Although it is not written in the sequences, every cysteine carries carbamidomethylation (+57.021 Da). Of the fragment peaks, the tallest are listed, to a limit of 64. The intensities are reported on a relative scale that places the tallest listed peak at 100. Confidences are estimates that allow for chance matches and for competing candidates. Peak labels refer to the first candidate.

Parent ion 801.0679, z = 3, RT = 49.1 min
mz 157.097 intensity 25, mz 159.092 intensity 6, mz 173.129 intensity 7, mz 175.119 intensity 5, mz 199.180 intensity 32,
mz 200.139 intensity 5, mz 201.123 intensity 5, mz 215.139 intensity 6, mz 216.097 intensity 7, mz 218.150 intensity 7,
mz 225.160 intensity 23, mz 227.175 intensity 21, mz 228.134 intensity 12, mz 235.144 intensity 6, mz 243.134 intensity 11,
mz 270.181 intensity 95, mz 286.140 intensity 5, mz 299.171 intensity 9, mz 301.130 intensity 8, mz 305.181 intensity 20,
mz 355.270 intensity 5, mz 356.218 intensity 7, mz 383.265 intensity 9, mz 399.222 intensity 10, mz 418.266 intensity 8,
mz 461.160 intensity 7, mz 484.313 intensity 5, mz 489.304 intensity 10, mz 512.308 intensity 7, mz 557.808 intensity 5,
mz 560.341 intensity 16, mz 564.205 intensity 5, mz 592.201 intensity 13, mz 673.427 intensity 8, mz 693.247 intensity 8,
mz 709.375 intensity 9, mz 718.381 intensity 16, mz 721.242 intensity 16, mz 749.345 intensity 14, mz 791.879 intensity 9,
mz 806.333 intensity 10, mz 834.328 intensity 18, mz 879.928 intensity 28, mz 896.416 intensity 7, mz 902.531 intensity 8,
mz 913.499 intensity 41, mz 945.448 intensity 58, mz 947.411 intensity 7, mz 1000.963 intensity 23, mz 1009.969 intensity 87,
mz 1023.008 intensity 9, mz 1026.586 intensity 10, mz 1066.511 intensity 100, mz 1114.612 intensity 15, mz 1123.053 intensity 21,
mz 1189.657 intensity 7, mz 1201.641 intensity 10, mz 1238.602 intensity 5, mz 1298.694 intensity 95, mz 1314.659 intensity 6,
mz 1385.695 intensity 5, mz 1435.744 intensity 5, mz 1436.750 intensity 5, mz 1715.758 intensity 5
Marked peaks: 1066.511 y19²⁺ | 270.181 b3 | 1298.694 y13 | 1009.969 y18²⁺ | 945.448 y17²⁺ | 199.180 internal-IL-CO | 879.928 y16²⁺ | 157.097 b2 | 1000.963 y18-H2O²⁺ | 227.175 internal-IL | 1123.053 y20²⁺ | 305.181 y3 | 560.341 y6 | 718.381 y14²⁺ | 1114.612 y11 | 592.201 internal-MCYH | 243.134 internal-LE | 1201.641 y12 | 489.304 y5 | 383.265 b4 | 709.375 y14-H2O²⁺ | 301.130 internal-YH | 418.266 y4 | 902.531 y9 | 673.427 y7 | 356.218 internal-ILE | 218.150 y2 | 461.160 internal-CYH | 512.308 b5 | 215.139 internal-LE-CO | 1436.750 y14 isotope | 1435.744 y14 | 557.808 y11²⁺ | 355.270 a4 | 201.123 y2-NH3 | 484.313 a5 | 200.139 y2-H2O
Sequences that fit:
* GVILEMCYHPSPDTQIAALSAK (very high)
Mods: only the fixed ones; Chemical formula: C105H169N27O33S2; Theoretical neutral mass: 2400.1818 Da; Mass error: +0.0 ppm; Share of listed intensity explained: 75%; Bond coverage: 16 of 21; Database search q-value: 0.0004; Stretches of unproven order: G1-V2, C7-Y8, P12-D13, T14-Q15, A21-K22

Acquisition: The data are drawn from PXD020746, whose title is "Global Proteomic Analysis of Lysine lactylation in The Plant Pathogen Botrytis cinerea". Conditions of this sample: organism: Botrytis cinerea; strain: B05.10; material: mycelium; genotype: wild type; medium: YEPD; extract: anti-lactyllysine enriched tryptic peptides. Proteins were proteolysed with trypsin. MS/MS on Q Exactive HF, fragmentation by HCD.